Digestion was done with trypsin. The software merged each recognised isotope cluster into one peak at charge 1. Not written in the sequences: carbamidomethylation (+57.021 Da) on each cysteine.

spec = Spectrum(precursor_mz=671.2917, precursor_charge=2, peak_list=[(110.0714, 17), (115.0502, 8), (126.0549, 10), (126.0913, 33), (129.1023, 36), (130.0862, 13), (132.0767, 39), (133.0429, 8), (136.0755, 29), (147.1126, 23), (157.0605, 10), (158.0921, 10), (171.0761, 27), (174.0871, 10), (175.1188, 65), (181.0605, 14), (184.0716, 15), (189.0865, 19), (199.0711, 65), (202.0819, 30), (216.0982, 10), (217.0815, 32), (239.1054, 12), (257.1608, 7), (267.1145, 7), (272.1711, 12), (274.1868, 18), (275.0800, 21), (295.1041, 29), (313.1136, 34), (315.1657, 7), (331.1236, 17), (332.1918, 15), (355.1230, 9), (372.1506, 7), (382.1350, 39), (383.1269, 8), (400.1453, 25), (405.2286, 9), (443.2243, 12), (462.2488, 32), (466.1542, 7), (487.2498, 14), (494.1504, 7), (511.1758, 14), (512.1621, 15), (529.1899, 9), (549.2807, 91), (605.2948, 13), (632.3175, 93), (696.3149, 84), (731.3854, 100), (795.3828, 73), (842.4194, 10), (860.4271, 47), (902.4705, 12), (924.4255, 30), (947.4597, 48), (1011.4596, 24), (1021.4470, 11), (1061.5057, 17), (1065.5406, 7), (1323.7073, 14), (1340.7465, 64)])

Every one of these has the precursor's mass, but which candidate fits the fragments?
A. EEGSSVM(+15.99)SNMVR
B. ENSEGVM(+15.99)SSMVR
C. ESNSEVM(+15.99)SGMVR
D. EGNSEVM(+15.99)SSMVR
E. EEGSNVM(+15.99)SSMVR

C, peptide ESNSEVM(+15.99)SGMVR. Matched b and y ions: 3 for A, 5 for B, 11 for C, 3 for D and 3 for E.

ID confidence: almost certain
Fragment ions:
mz,ion
175.12,y1
274.19,y2
405.23,y3
462.25,y4
549.28,y5
696.31,y6
795.38,y7
924.43,y8
1011.46,y9
217.08,b2
331.12,b3
158.09,y1-NH3
257.16,y2-NH3
632.32,y6-CH4SO
731.39,y7-CH4SO
860.43,y8-CH4SO
947.46,y9-CH4SO
1061.51,y10-CH4SO
199.07,b2-H2O
313.11,b3-H2O
400.15,b4-H2O
529.19,b5-H2O
189.09,a2